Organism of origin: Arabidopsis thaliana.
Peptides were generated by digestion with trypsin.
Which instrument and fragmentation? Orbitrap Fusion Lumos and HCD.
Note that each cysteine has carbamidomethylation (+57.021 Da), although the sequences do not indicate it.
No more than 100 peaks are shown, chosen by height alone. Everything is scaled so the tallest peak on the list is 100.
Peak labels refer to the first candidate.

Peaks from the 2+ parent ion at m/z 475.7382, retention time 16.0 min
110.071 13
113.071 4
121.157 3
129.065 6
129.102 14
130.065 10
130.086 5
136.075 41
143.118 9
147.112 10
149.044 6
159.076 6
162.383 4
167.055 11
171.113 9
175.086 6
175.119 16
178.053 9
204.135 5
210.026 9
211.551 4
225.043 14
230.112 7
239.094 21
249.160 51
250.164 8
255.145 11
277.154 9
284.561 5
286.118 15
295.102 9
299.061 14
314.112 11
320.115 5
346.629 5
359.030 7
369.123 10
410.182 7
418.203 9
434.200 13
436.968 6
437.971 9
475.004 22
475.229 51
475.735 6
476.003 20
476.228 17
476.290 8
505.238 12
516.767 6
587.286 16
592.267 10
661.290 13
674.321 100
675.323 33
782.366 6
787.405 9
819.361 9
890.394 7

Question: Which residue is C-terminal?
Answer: The residue is arginine (R).

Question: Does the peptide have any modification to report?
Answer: No modifications to list.

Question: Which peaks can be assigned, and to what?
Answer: 136.075 Imm-Y, 175.119 y1, 249.160 a2, 250.164 a2 iso1, 255.145 y2-NH3, 277.154 b2, 475.735 precursor++, 587.286 y6, 592.267 b6, 661.290 b7-H2O, 674.321 y7, 675.323 y7 iso1, 787.405 y8

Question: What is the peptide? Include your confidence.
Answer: YISGGNSPR
Chance of being right: 0.98